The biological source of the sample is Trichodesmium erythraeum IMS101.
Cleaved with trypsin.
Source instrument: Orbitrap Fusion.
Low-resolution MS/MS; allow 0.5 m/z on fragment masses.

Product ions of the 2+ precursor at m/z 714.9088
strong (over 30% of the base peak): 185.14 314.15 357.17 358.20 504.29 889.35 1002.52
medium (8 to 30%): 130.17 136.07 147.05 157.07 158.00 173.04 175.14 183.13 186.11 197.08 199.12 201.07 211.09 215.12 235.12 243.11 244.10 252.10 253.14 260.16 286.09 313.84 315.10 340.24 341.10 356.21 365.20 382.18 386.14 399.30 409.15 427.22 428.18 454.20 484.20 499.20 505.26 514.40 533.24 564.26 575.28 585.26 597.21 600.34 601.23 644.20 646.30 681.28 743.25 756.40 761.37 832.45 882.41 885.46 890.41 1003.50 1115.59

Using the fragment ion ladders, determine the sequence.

The neutral mass calculated from the precursor m/z 714.9088 and charge 2+ is 1427.803 Da.

y ions read from the C-terminal end; the starting point is water plus a proton (19.018):
y1 147.05: +128.03 = K/Q
y2 260.16: +113.11 = L/I
y3 357.17: +97.01 = P
y4 504.29: +147.12 = F
y5 575.28: +70.99 = A
y6 646.30: +71.02 = A
y7 761.37: +115.07 = D
y8 832.45: +71.08 = A
y9 889.35: +56.90 = G
y10 1002.52: +113.17 = L/I
y11 1115.59: +113.07 = L/I
Between the last y ion and the whole peptide (MH+): 313.22 = a gap (residues unknown)

b-ion ladder, read starting at the N-terminus, from a single proton (1.007):
b2 185.14: +184.13 = a gap, perhaps A + L/I, or P + S
b3 314.15: +129.01 = E
b4 427.22: +113.07 = L/I
b6 597.21: +169.99 = a gap, perhaps A + V, or G + L/I

Partial sequence: [184.13 Da]ELLGADAAFPL(K/Q). L stands for leucine or isoleucine, which have the same mass.

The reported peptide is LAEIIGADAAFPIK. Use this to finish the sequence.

LA accounts for the 184.13 gap (calc. 184.121).
Whole peptide: calculated 1427.802 Da, measured 1427.803.

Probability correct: 99%
Identified fragments: 147.05 [y(1)], 157.07 [a(2)], 185.14 [b(2)], 243.11 [y(2)-17], 260.16 [y(2)], 286.09 [a(3)], 314.15 [b(3)], 357.17 [y(3)], 358.20 [y(3) M+1], 399.30 [a(4)], 409.15 [b(4)-18], 427.22 [b(4)], 504.29 [y(4)], 505.26 [y(4) M+1], 575.28 [y(5)], 597.21 [b(6)], 646.30 [y(6)], 761.37 [y(7)], 832.45 [y(8)], 889.35 [y(9)], 890.41 [y(9) M+1], 1002.52 [y(10)], 1003.50 [y(10) M+1], 1115.59 [y(11)]